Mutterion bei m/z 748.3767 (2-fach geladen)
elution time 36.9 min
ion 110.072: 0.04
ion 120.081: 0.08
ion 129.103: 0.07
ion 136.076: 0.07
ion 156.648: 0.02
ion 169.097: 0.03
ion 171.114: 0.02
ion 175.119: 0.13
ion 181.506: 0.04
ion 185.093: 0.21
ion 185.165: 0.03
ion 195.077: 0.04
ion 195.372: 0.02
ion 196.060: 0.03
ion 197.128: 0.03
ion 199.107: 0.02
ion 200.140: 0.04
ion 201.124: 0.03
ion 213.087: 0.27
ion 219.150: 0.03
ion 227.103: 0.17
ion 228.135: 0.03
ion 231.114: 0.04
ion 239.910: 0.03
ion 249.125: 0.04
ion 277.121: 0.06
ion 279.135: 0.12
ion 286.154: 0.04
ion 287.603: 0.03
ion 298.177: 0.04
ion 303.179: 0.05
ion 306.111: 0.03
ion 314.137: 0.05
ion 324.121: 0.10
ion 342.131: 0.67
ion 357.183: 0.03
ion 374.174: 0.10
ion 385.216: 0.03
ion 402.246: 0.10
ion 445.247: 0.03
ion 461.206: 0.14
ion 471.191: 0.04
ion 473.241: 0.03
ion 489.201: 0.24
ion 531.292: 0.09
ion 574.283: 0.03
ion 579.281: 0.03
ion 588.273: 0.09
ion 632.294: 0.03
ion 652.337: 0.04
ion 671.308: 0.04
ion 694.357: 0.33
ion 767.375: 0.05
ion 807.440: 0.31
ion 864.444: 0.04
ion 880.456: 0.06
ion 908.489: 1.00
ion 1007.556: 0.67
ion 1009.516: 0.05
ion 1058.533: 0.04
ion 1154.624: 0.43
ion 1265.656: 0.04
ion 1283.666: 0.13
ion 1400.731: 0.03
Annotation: 175.12 y1, 303.18 y2, 402.25 y3, 531.29 y4, 694.36 y5, 807.44 y6, 908.49 y7, 1007.56 y8, 1154.62 y9, 1283.67 y10, 213.09 b2, 342.13 b3, 489.20 b4, 588.27 b5, 286.15 y2-NH3, 385.22 y3-NH3, 1265.66 y10-H2O, 195.08 b2-H2O, 324.12 b3-H2O, 471.19 b4-H2O, 671.31 b6-H2O, 185.09 a2, 314.14 a3, 461.21 a4, 199.11 PE-CO internal, 200.14 VQ-CO internal, 201.12 VT internal, 227.10 PE internal, 228.14 VQ internal, 249.13 EF-CO internal, 277.12 EF internal, 374.17 PEF internal, 473.24 PEFV internal, 120.08 F immonium, 136.08 Y immonium
Call: DPEFVTLYEVQR
Reliability: very high, 99%
Could also be: -
Calculated mass: 1494.7355 Da
Matched intensity: 84%
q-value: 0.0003
Organism: Drosophila melanogaster
Measured neutral mass: 1494.739 Da

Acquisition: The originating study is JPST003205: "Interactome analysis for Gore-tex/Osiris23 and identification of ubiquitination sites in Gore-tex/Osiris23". Source species: Drosophila melanogaster. Proteins were proteolysed with trypsin.